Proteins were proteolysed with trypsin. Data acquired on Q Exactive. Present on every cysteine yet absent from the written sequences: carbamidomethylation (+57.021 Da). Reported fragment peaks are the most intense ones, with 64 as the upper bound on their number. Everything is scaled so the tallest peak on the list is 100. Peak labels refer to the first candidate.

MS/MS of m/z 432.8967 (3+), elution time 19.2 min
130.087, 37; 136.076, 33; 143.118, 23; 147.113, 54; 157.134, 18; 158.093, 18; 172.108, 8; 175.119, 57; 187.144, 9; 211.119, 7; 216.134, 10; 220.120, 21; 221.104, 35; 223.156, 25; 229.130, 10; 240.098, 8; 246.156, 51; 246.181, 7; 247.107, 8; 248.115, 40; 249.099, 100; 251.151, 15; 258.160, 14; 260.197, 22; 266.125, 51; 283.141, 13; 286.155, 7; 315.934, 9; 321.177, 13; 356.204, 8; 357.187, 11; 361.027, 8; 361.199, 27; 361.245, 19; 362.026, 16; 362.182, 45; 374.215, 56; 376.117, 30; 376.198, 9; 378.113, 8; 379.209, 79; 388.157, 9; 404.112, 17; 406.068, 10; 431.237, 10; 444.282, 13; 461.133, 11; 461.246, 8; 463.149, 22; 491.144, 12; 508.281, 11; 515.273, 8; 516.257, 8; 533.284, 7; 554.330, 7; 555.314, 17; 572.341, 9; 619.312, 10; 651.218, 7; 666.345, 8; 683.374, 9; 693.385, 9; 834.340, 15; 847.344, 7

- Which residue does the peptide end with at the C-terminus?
  K = lysine.

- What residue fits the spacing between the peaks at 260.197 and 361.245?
  Here the gap is 101.048, a match for threonine (T) with its residue mass of 101.048.

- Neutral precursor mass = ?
  1295.668 Da, calculated as (m/z − 1.00728) × 3.

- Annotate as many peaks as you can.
  y(1)-NH3 = 130.087, y(1) = 147.113, internal-HL-CO = 223.156, b(2)-H2O = 248.115, b(2)-NH3 = 249.099, internal-HL = 251.151, y(2) = 260.197, b(2) = 266.125, internal-PGQ = 283.141, b(3)-H2O = 361.199, y(3) = 361.245, b(3)-NH3 = 362.182, b(3) = 379.209, y(4)-CH4SO = 444.282, y(4) = 508.281, b(5)-H2O = 515.273, b(5)-NH3 = 516.257, b(5) = 533.284, y(5)-CH4SO = 572.341, y(5)-NH3 = 619.312

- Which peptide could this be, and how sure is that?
  * QHLPGQQM[Oxidation]TLK 0.99

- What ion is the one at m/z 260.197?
  m/z 260.197 is due to y(2), that is, the last 2 residues (LK), charge 1+.

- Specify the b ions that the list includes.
  b2, b3 and b5.